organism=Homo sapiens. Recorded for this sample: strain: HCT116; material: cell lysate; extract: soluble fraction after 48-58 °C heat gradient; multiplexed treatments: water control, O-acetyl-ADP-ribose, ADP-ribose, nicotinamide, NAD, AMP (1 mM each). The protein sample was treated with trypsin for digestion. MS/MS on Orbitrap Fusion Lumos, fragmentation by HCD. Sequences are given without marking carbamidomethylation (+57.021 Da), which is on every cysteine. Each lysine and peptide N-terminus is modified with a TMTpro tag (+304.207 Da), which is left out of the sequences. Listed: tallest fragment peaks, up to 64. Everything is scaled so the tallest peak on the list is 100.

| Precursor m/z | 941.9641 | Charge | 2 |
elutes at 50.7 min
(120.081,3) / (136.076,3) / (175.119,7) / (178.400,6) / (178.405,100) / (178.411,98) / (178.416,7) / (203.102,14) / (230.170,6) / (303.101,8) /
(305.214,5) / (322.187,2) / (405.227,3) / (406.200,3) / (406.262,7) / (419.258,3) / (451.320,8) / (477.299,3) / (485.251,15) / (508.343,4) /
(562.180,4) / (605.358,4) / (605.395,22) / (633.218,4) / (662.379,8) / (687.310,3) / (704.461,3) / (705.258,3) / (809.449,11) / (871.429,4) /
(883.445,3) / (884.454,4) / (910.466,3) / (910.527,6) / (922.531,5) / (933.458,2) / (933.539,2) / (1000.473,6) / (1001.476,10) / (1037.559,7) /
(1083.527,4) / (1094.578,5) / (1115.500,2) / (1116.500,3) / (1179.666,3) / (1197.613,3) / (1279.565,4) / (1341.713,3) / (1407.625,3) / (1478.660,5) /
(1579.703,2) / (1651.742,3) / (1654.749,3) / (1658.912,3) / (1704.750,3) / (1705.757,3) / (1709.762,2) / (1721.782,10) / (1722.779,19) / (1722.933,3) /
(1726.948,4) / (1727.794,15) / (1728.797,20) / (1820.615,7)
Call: TAQYDEAISDYFR [highly likely, 90%]
Theoretical neutral mass: 1881.9069 Da
Mass error: +3.6 ppm
Source protein: Bifunctional purine biosynthesis protein ATIC (ATIC, P31939)
Residues: 182-194
Organism: Homo sapiens
Observed mass: 1881.914 Da
Specificity: one end was not made by the enzyme
Residues the ladder does not order: S9-D10
Ions assigned: 485.251 is y3, 406.262 is b1, 175.119 is y1, 1000.473 is y8, 305.214 is whole tag, 605.358 is b3, 1083.527 is b7, 871.429 is y7, 120.081 is immonium F, 477.299 is b2, 1116.500 is y9 iso1, 883.445 is b5, 136.076 is immonium Y, 687.310 is y5, 1115.500 is y9, 322.187 is y2